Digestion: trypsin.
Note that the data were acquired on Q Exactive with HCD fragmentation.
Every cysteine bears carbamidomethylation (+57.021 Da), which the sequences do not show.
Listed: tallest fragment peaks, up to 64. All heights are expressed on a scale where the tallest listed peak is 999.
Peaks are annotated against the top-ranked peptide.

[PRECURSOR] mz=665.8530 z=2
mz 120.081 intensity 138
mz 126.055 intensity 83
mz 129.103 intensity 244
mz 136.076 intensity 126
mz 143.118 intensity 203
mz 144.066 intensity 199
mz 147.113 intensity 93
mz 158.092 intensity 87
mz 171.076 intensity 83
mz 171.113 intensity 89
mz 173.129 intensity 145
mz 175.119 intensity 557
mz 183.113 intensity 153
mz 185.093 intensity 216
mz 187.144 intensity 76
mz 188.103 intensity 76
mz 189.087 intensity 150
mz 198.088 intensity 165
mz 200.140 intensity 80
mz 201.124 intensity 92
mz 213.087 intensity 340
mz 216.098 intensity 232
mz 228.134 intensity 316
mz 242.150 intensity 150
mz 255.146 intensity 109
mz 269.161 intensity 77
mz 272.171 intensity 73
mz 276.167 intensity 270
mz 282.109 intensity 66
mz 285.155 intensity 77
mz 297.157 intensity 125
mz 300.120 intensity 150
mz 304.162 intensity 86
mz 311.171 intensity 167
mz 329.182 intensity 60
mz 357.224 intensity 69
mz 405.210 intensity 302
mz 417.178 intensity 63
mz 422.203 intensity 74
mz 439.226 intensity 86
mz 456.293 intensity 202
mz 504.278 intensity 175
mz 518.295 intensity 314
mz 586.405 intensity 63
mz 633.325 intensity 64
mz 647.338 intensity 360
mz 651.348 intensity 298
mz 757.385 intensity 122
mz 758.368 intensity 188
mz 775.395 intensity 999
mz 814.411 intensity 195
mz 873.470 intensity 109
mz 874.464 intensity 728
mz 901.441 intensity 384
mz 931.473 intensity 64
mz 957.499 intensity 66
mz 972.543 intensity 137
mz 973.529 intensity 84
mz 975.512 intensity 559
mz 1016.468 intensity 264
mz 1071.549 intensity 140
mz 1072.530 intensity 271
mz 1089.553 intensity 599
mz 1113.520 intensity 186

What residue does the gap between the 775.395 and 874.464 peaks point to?
The match is valine (V): gap 99.069, residue mass 99.068.

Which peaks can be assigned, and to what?
175.119 (y1 +R), 304.162 (y2 +E), 405.210 (y3 +T), 518.295 (y4 +L), 647.338 (y5 +E), 775.395 (y6 +Q), 874.464 (y7 +V), 975.512 (y8 +T), 1089.553 (y9 +N), 242.150 (b3 +AGI), 158.092 (y1-NH3), 757.385 (y6-H2O), 758.368 (y6-NH3), 957.499 (y8-H2O), 1071.549 (y9-H2O), 1072.530 (y9-NH3), 439.226 (b5-H2O), 143.118 (int GI-CO), 171.113 (int GI), 173.129 (int TV-CO), 183.113 (int TV-H2O), 188.103 (int NT-CO), 198.088 (int NT-H2O), 200.140 (int IN-CO), 201.124 (int TV), 216.098 (int NT), 228.134 (int IN), 285.155 (int GIN), 311.171 (int INT-H2O), 329.182 (int INT)

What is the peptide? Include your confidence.
  AGINTVQELTER - 99%
Probable second peptide in the scan: DTPDSYFVETR, charge 2, m/z 665.30; its peaks: 276.167 (y2), 504.278 (y4), 651.348 (y5), 814.411 (y6), 901.441 (y7), 1016.468 (y8), 1113.520 (y9)